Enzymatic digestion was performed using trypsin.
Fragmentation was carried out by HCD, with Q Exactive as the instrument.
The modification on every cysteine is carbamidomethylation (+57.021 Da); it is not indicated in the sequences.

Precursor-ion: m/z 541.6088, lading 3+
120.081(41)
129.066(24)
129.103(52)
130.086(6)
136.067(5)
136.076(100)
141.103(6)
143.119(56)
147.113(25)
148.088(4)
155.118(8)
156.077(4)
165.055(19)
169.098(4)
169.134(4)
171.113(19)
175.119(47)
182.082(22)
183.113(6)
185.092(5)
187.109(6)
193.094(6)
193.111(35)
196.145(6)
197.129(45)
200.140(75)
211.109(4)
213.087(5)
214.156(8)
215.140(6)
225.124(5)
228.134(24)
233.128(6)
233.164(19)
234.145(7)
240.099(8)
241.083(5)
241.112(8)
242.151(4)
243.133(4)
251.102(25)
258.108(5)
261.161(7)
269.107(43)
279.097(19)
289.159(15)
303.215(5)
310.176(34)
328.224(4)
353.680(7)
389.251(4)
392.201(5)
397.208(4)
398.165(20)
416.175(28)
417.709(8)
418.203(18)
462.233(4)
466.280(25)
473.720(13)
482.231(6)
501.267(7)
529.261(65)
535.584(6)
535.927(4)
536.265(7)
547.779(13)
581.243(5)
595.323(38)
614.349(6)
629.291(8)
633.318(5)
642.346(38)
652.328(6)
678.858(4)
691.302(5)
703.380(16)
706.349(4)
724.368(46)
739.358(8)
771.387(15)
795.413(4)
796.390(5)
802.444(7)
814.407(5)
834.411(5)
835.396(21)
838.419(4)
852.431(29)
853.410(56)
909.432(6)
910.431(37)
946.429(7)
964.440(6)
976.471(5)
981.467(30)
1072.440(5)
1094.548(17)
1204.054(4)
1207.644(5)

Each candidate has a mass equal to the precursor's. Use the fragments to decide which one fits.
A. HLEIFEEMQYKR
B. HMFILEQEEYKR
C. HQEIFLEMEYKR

Chosen: B (HMFILEQEEYKR). Ion matches (b and y): 3 for A, 15 for B and 4 for C.

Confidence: 99%
Peak identities:
120.081,imm. F
136.076,imm. Y
175.119,y1
215.140,int. LE-CO
225.124,int. LE-H2O
233.164,int. FI-CO
240.099,int. EQ-H2O
241.112,a2
243.133,int. LE
258.108,int. EQ
261.161,int. FI
269.107,b2
289.159,y4-H2O^2
303.215,y2
353.680,y5-H2O^2
392.201,int. MFI
398.165,b3-H2O
416.175,b3
417.709,y6-H2O^2
418.203,y6-NH3^2
466.280,y3
482.231,y7-H2O^2
501.267,a4
529.261,b4
535.927,p-NH3^3
536.265,p-NH3^3 iso1
547.779,y8^2
595.323,y4
614.349,a5
642.346,b5
706.349,y5-H2O
724.368,y5
771.387,b6
834.411,y6-H2O
835.396,y6-NH3
852.431,y6
964.440,y7-NH3
981.467,y7
1094.548,y8
1207.644,y9